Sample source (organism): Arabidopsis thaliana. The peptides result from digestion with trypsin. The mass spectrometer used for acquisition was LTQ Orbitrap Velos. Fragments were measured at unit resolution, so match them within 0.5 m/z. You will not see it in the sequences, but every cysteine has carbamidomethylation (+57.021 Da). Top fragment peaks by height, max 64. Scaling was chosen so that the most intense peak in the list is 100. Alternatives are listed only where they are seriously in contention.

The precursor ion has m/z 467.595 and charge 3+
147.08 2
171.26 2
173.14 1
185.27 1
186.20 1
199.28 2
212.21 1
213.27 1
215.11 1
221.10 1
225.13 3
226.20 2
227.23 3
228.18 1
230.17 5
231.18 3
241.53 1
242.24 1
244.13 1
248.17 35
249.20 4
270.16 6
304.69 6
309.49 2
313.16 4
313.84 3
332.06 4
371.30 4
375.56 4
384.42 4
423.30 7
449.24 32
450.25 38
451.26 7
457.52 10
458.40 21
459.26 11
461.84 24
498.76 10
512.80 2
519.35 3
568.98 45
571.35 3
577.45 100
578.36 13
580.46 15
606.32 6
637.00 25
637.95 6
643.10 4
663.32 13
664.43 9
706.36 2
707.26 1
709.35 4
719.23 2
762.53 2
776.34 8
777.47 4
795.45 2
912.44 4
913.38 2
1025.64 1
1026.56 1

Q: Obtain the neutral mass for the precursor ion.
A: Taking the proton mass 1.00728 off the m/z and then multiplying by 3 gives 1399.763 Da.

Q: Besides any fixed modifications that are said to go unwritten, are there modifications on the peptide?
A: No, nothing to report.

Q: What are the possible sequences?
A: KIFVHGLGWDTK (very high, 99%)

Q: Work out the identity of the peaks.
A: 225.13 -> b2-NH3; 230.17 -> y2-H2O; 248.17 -> y2; 313.16 -> b5 2+; 371.30 -> b3-H2O; 457.52 -> y8 2+; 461.84 -> prec-H2O 3+; 571.35 -> y10-H2O 2+; 577.45 -> b10 2+; 580.46 -> y10 2+; 606.32 -> y5; 637.00 -> y11 2+; 776.34 -> y7; 795.45 -> b7

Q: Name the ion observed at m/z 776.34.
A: The ion observed at m/z 776.34 is y7. It represents the last 7 residues (GLGWDTK), charge 1+.

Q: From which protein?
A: UBP1-associated protein 2A (UBA2A, Q9LES2), residues 141 to 152 (shared; other genes: 4).

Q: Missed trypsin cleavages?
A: Missed cleavages: 1; C-terminal to K1.